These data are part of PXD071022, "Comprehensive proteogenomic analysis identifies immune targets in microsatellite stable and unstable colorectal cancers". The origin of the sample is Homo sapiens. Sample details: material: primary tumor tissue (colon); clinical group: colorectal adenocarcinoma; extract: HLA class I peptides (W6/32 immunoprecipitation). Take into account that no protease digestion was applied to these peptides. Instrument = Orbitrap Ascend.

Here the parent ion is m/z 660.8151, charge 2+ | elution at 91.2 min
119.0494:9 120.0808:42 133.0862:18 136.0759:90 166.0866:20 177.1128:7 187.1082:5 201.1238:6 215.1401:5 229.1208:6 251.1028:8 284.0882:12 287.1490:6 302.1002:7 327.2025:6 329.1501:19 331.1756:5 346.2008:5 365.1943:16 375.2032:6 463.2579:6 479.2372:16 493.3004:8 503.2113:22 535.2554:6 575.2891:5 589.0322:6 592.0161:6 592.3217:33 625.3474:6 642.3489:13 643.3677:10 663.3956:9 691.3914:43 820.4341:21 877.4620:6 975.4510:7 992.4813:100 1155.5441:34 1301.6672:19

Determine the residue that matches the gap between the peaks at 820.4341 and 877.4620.
Measured gap 57.0279 versus residue mass 57.0215: a match to glycine (G).

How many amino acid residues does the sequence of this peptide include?
Length: 11 residues.

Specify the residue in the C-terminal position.
F = phenylalanine.

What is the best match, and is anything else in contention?
#1 NHLNLVEGDYF (0.99)

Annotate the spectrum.
imm. F = 120.0808 | imm. Y = 136.0759 | y_1 = 166.0866 | int. VE-28 = 201.1238 | int. VE = 229.1208 | int. EGD-18 = 284.0882 | int. EGD = 302.1002 | int. NLV = 327.2025 | y_2 = 329.1501 | b_6^2 = 346.2008 | b_3 = 365.1943 | b_4 = 479.2372 | b_5-17 = 575.2891 | b_5 = 592.3217 | a_6 = 663.3956 | b_6 = 691.3914 | b_7 = 820.4341 | b_8 = 877.4620 | b_9-17 = 975.4510 | b_9 = 992.4813 | b_10 = 1155.5441

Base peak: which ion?
The ion b_9 accounts for m/z 992.4813: the first 9 residues (NHLNLVEGD), charge 1+.

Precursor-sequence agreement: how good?
The computed m/z is 660.8146; the error is therefore +0.8 ppm.

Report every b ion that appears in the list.
b3, b4, b5, b6, b7, b8, b9 and b10.